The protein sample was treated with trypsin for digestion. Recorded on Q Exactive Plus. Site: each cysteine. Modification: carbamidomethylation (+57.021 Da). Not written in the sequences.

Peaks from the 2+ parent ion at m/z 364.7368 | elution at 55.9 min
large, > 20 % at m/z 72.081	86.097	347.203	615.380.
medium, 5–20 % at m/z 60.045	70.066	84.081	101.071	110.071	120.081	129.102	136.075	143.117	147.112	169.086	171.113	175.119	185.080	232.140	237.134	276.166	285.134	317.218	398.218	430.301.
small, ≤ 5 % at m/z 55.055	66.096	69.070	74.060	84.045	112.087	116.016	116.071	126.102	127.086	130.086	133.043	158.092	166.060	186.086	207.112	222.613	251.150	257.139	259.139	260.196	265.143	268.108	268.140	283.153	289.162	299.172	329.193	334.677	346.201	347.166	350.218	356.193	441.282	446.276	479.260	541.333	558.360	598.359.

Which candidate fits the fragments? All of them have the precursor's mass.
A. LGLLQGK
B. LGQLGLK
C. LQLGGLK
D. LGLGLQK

Chosen: B (LGQLGLK).

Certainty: 99%
Matched peaks: 84.045 (Q-NH3 immonium), 84.081 (K-NH3 immonium), 86.097 (L/I immonium), 101.071 (Q immonium), 129.102 (y1-H2O), 130.086 (y1-NH3), 143.117 (a2), 147.112 (y1), 171.113 (b2), 260.196 (y2), 299.172 (b3), 317.218 (y3), 356.193 (int GQLG), 430.301 (y4), 541.333 (y5-NH3), 558.360 (y5), 598.359 (y6-NH3), 615.380 (y6)